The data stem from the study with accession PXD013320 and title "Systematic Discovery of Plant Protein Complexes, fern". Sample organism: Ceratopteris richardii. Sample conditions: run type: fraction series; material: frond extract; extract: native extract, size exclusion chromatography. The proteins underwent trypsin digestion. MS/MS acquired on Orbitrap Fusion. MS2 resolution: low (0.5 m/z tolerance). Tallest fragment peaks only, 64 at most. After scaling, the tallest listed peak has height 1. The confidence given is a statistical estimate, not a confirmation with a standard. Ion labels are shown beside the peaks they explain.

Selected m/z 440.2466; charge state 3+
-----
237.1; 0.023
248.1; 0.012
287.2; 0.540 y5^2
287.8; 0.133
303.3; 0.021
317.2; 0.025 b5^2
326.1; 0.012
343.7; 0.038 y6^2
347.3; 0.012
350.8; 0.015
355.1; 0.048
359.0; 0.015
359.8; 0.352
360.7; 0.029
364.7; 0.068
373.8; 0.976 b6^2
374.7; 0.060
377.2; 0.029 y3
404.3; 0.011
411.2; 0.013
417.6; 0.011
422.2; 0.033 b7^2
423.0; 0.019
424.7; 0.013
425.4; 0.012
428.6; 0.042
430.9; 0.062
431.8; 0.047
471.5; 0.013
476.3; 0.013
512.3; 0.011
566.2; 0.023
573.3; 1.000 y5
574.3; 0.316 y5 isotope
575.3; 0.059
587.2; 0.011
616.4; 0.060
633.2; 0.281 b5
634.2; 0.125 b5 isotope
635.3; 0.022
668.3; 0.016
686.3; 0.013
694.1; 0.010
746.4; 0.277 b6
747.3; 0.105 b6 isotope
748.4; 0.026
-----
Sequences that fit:
#1 FKDEIIPVETK - 99%
Molecular formula: C61H99N13O19
Mass error: -0.0 ppm
Matched intensity: 74%
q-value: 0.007
Order not shown by the fragments: F1-I5, E9-K11